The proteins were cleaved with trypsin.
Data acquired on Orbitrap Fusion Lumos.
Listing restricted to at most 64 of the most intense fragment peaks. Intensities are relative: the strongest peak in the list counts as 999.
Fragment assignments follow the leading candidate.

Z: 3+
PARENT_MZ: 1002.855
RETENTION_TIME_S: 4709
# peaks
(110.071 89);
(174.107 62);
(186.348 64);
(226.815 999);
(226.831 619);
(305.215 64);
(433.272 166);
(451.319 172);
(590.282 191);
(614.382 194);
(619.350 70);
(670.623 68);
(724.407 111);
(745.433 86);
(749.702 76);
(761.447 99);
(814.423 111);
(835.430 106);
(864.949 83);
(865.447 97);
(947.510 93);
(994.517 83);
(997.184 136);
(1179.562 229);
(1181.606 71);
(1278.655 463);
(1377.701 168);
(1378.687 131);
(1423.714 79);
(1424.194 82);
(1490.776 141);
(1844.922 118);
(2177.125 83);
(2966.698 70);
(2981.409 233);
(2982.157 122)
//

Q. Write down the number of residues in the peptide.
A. Its length is 21 residues.

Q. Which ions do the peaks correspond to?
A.
* 451.32 = y(1) +K(+304.21)
* 614.38 = y(2) +Y
* 761.45 = y(3) +F
* 947.51 = y(5) +DA
* 1181.61 = y(7) +AY
* 1278.66 = y(8) +P
* 433.27 = b(1) +(+304.21)-Q
* 619.35 = b(2) +W
* 835.43 = b(4) +SE
* 1179.56 = b(8)
* 1377.70 = b(10) +VV
* 1490.78 = b(11) +I
* 814.42 = b(12)^2 +H
* 864.95 = b(13)^2 +T
* 997.18 = precursor-NH3^3
* 110.07 = immonium H
* 305.22 = cleaved tag
* 865.45 = b(13)^2 13C

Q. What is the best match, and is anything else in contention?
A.
  (+304.21)-QWSETGEGVVIHTPAYDAFYK(+304.21) (99%)

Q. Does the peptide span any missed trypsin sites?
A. No, none.

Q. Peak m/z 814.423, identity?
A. The peak at m/z 814.423 is b(12)^2: the first 12 residues (QWSETGEGVVIH), charge 2+.

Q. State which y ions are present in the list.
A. y1, y2, y3, y5, y7 and y8.

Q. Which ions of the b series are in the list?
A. b1, b2, b4, b8, b10, b11, b12 and b13.